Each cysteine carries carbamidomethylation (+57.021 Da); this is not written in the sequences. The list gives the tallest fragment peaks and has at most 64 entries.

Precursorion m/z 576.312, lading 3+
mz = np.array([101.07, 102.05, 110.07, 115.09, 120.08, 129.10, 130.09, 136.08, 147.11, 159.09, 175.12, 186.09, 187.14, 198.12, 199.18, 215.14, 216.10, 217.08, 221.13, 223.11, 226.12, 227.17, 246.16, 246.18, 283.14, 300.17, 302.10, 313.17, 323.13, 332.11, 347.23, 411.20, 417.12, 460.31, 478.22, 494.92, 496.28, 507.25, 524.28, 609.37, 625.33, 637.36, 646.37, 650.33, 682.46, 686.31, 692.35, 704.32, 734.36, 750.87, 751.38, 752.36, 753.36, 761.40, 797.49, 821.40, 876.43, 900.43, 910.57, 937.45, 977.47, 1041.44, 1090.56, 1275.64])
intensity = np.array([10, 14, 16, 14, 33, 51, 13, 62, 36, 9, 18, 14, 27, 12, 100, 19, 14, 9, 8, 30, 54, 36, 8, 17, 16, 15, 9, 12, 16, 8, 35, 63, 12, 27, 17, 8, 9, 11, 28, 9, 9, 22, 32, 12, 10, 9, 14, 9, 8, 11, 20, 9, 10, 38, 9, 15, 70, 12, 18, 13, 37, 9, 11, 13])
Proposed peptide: LLPQGQLTDDADITVK
Conf.: very high, 99%
Calculated mass: 1725.9149 Da
Measured neutral mass: 1725.914 Da
Peak labels:
Q immonium 101.07
y1-18 129.10
y1-17 130.09
y1 147.11
a2 199.18
b2 227.17
y2 246.18
internal PQG 283.14
internal DDA 302.10
internal TDD 332.11
y3 347.23
internal PQGQ 411.20
internal DDAD 417.12
y4 460.31
internal PQGQL 524.28
a6 609.37
internal PQGQLT 625.33
b6 637.36
y6 646.37
y14(2+) 750.87
y14(2+)+i 751.38
y7 761.40
y8 876.43
y9 977.47
y10 1090.56
y12 1275.64

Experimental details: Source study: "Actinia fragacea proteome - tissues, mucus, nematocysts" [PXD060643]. Sample: Actinia fragacea. Sample conditions: material: nematocysts; extract: SDT buffer protein extract, trypsin digest. The sample was digested using trypsin. Analysis was carried out on Q Exactive HF.